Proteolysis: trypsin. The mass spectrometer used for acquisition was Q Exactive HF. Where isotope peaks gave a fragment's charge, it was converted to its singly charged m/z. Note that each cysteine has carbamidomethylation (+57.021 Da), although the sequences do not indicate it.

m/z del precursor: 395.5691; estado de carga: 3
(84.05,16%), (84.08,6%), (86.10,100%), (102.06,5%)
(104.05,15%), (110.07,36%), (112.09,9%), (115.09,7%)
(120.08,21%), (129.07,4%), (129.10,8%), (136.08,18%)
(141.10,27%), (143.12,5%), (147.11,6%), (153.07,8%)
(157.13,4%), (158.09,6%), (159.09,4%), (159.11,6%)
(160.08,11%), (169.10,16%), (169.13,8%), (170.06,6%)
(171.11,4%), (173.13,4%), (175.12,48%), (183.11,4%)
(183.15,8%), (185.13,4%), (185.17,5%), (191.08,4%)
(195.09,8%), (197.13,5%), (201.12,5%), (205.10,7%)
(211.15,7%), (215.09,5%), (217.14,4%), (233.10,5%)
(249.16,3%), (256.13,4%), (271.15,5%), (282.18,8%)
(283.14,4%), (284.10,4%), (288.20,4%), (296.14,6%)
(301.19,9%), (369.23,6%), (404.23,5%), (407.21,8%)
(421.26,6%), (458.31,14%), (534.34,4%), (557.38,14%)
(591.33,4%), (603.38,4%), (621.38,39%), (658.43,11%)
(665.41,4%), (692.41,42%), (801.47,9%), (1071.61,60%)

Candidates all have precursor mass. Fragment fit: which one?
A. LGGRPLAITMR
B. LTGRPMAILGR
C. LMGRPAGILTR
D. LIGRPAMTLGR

Pick A, LGGRPLAITMR.

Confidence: 99%
Fragment annotation:
- 175.12: y1+
- 407.21: y3+
- 591.33: y5+
- 801.47: y7+
- 1071.61: y10+
- 171.11: b2+
- 665.41: b7+
- 158.09: y1-NH3+
- 143.12: a2+
- 271.15: int(GGR)
- 282.18: int(PLA)
- 86.10: imm L/I
- 104.05: imm M
- 112.09: imm R-NH3